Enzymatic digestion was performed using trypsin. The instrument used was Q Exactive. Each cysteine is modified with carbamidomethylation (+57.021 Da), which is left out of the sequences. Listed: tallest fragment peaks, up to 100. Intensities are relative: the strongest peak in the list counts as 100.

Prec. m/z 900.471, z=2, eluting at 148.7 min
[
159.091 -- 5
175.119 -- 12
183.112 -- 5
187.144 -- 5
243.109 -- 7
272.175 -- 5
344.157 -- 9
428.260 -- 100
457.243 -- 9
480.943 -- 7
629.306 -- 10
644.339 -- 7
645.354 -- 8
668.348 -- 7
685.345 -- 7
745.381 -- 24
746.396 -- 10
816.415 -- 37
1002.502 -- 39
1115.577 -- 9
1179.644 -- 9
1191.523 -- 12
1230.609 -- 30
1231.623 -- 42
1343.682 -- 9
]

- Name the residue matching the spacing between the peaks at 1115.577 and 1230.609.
  For a gap of 115.032, the match is aspartate (D), with residue mass 115.027.

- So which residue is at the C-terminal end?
  R, arginine.

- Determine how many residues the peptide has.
  It has 17 residues.

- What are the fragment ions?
  159.09 is W immonium | 175.12 is y1 | 187.14 is a2 | 243.11 is internal-GGQ | 344.16 is internal-TGGQ | 428.26 is y4 | 457.24 is b5 | 644.34 is y6 | 685.35 is b7 | 745.38 is y7 | 816.42 is y8 | 1002.50 is y9 | 1115.58 is y10 | 1230.61 is y11 | 1231.62 is y11 iso1 | 1343.68 is y12

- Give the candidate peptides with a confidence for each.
  LTGGQIDLWATTDPVGR - very high

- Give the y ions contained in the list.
  y1, y4, y6, y7, y8, y9, y10, y11 and y12.

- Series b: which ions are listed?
  b5 and b7.

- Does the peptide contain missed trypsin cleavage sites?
  None present.

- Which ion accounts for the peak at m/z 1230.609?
  Ion y11 is the peak at m/z 1230.609: the last 11 residues (DLWATTDPVGR), charge 1+.